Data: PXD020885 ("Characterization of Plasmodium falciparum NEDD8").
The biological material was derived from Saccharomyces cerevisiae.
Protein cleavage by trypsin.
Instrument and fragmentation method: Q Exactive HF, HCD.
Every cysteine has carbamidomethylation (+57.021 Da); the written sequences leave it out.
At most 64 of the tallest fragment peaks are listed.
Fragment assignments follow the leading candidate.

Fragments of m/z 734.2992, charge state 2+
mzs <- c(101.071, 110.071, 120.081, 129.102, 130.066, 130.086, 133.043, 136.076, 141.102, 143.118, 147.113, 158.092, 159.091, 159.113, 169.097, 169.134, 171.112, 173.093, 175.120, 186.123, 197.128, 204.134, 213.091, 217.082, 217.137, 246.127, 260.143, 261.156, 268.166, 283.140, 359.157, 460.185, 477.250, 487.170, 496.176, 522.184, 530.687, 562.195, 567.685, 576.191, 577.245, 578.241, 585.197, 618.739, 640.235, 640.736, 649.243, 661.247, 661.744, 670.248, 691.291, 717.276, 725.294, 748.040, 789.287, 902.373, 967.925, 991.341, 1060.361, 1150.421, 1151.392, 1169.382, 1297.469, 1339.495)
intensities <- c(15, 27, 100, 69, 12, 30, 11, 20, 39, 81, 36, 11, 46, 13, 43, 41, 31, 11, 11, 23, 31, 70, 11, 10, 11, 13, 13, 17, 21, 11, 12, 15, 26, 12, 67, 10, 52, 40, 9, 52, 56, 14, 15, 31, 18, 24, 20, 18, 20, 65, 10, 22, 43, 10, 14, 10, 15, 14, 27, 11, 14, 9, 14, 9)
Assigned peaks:
m/z 147.113: y1 +K
m/z 204.134: y2 +G
m/z 477.250: y4 +CI
m/z 1150.421: y10
m/z 1297.469: y11 +F
m/z 649.243: y11^2
m/z 171.112: b2 +AV
m/z 789.287: b7
m/z 991.341: b9 +SD
m/z 1151.392: b10 +C
m/z 129.102: y1-H2O
m/z 130.086: y1-NH3
m/z 186.123: y2-H2O
m/z 640.235: y11-H2O^2
m/z 640.736: y11-NH3^2
m/z 143.118: a2
m/z 725.294: prec-H2O^2
m/z 120.081: F immonium
m/z 133.043: C(cam) immonium
Interpretation: AVFGFNDSDCIGK + a calcium ion in place of two protons (+37.947 Da) (site open), 90%
Source protein: Tryptophan--tRNA ligase, cytoplasmic (WRS1, Q12109)